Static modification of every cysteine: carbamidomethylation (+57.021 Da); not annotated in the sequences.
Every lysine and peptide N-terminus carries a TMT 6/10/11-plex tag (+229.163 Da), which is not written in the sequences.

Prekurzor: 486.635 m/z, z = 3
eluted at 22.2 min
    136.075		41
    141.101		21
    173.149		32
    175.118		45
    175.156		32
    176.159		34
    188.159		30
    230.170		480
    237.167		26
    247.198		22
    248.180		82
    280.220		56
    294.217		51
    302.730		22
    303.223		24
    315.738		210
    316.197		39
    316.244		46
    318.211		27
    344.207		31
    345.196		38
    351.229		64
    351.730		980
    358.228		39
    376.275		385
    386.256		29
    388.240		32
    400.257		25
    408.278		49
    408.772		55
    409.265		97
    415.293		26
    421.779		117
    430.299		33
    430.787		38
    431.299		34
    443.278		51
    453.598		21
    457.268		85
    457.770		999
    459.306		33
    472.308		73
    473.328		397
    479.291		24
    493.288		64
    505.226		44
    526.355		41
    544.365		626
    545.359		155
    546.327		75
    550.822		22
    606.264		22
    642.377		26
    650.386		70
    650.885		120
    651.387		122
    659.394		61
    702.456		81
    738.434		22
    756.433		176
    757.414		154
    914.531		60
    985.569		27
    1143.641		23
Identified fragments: 376.275 (y(1)); 473.328 (y(2)); 237.167 (y(2)++); 544.365 (y(3)); 659.394 (y(4)); 294.217 (b(1)++); 702.456 (b(2)); 351.730 (b(2)++); 400.257 (b(3)++); 914.531 (b(4)); 457.770 (b(4)++); 985.569 (b(5)); 493.288 (b(5)++); 526.355 (y(3)-H2O); 230.170 (whole tag)
Assignment: KDPN[+0.9840]APK (99%)
Modifications: deamidation on N4; Molecular formula: C57[13C]12H115N12[15N]3O18; Calculated mass: 1456.8858 Da; Matched intensity: 61%; Bond coverage: 6 of 6; Observed mass: 1456.883 Da; Order taken from the database: none

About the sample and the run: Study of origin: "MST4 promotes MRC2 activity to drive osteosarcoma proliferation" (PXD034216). The sample was sourced from Homo sapiens. Experimental condition: strain: SaOS-2; material: osteosarcoma cells; tmt mix: MST4 overexpression and empty vector control, three replicates each. Cleaved with trypsin. Acquisition: HCD on Orbitrap Fusion.